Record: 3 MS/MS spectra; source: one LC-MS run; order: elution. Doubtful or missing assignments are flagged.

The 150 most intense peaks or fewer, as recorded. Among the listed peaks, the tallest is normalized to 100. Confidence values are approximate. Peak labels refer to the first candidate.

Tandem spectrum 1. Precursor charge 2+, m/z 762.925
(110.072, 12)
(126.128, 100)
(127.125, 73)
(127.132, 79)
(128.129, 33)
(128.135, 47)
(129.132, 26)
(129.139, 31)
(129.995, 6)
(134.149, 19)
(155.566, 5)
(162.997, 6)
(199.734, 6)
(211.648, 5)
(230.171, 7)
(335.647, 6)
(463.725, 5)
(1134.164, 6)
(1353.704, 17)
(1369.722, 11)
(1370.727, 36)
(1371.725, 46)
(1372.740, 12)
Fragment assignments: none
ID: none found
Neutral mass: 1523.835 Da

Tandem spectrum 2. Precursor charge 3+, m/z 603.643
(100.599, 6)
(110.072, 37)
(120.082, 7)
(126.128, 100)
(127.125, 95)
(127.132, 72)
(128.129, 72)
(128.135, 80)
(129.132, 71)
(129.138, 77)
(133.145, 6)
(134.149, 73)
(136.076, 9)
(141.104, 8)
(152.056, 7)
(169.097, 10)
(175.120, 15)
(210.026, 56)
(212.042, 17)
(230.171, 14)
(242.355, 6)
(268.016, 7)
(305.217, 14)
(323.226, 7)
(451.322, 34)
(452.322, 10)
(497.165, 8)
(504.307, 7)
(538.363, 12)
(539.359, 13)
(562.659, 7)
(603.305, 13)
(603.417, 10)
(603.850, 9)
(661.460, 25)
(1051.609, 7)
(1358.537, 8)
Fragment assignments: none
ID: no confident match
Neutral mass: 1807.907 Da

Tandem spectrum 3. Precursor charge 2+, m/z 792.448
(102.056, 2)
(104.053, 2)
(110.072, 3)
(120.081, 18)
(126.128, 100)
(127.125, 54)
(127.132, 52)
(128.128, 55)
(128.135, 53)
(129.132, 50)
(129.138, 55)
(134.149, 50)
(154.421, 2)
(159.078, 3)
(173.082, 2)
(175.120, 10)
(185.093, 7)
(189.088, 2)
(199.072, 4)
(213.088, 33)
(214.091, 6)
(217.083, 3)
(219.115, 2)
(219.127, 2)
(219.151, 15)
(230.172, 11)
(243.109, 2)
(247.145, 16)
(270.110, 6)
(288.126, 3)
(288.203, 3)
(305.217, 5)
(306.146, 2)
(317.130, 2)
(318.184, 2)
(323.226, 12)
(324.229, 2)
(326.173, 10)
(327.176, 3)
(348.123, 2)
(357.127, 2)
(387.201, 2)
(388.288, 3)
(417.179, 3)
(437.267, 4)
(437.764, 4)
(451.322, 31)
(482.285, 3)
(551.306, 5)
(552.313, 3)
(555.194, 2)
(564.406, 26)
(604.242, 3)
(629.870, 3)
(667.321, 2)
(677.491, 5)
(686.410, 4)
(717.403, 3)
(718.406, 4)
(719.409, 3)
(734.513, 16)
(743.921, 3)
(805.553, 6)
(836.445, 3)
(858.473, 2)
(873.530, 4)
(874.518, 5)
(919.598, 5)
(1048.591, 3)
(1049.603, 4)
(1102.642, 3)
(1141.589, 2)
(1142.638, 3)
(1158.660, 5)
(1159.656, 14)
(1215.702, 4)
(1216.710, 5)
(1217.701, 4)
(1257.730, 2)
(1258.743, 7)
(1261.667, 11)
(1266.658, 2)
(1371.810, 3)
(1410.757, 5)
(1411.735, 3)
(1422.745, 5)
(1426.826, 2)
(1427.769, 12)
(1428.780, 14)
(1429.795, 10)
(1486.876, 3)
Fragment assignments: none
ID: unknown
Neutral mass: 1582.881 Da

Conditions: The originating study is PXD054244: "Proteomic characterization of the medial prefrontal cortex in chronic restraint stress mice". The sample material stems from Mus musculus. Experimental condition: material: medial prefrontal cortex. Cleaved with trypsin. Which instrument? Orbitrap Fusion Lumos.